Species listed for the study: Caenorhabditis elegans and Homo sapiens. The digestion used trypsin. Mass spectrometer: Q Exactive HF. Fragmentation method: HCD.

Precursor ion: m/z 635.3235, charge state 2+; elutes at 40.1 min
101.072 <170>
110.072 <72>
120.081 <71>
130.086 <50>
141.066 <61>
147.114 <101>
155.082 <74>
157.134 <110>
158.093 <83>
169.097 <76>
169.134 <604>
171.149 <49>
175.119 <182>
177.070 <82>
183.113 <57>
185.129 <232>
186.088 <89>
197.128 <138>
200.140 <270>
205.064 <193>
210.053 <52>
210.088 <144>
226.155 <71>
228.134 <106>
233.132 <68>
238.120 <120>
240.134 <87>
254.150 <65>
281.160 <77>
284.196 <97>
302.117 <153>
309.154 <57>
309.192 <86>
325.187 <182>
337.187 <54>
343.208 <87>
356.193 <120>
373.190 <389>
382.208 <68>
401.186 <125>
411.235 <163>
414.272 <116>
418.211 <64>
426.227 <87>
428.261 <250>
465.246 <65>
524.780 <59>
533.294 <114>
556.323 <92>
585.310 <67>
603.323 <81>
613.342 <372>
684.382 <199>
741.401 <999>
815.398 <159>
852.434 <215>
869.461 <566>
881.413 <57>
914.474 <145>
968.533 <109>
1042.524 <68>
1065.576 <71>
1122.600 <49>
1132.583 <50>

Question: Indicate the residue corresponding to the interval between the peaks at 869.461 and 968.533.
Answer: Gap: 99.072 | Match: valine (V) | Residue mass: 99.068

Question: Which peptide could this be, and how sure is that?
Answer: M[Oxidation]GPVQGAGGAPGVR (confident, 99%)

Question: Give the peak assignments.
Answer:
y1 175.12
y4 428.26
y6 556.32
y7 613.34
y8 684.38
y9 741.40
y10 869.46
y11 968.53
y12 1065.58
y12++ 533.29
y13 1122.60
b2 205.06
b3 302.12
b4 401.19
y1-NH3 158.09
y4-NH3 411.24
y10-NH3 852.43
y12-NH3++ 524.78
b2-CH4SO 141.07
b3-CH4SO 238.12
b4-CH4SO 337.19
b5-CH4SO 465.25
a2 177.07
a4 373.19
parent-CH4SO++ 603.32
internal-GP 155.08
internal-AP 169.10
internal-PV-CO 169.13
internal-QG 186.09
internal-PV 197.13
internal-VQ-CO 200.14
internal-VQ 228.13
internal-GPV 254.15
internal-PVQ 325.19
internal-VQGA 356.19
internal-GPVQ 382.21
imm(Q) 101.07

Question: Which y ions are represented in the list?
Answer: y1, y4, y6, y7, y8, y9, y10, y11, y12 and y13.

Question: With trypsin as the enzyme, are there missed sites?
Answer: Zero missed sites.